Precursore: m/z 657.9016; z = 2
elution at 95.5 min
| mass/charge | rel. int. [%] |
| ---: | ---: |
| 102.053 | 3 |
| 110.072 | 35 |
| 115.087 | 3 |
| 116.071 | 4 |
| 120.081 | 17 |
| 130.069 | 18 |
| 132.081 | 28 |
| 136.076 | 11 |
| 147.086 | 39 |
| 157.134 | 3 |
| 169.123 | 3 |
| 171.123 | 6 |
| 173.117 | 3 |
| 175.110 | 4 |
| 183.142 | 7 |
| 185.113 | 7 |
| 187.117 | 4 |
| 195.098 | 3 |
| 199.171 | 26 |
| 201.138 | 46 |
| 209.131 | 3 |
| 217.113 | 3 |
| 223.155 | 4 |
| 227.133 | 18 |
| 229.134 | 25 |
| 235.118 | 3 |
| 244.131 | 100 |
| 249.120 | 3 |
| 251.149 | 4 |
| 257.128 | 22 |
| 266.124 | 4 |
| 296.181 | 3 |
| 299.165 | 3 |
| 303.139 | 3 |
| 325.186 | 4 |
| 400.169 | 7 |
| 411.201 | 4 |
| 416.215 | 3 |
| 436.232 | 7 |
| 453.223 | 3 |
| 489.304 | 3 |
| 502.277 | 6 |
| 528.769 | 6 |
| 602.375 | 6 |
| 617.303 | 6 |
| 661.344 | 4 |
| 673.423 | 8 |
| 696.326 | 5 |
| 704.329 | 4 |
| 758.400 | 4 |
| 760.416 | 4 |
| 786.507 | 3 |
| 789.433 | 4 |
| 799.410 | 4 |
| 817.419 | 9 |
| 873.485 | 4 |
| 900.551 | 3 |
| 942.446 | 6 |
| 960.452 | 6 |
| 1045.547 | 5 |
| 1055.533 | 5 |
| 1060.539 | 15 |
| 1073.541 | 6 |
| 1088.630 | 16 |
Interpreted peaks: {"489.304": "y4", "673.423": "y6", "786.507": "y7", "900.551": "y8", "1088.630": "y10"}
Suggested sequence: IISTNIALQTLK, probability 0.90
Modifications: none; Elemental formula: C59H107N15O18; Error: -2.4 ppm; Matched intensity: 5%; Backbone bonds with an ion: 5 of 11; Neutral mass: 1313.789 Da; Order not fixed by the main ion series: S3-T4, A7-L8, Q9-K12

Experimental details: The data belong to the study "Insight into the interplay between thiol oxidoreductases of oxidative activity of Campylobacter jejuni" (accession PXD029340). Taxon: Campylobacter jejuni subsp. jejuni 81116. Sample conditions: strain: 81116; genome: CP000814; material: cells; extract: periplasmic proteins (osmotic shock, TCA precipitation); medium: BHI with 5% fetal bovine serum; time: 16-18 h; setting: microaerobic, 37 °C. Protease: trypsin. Note that the instrument was Q Exactive.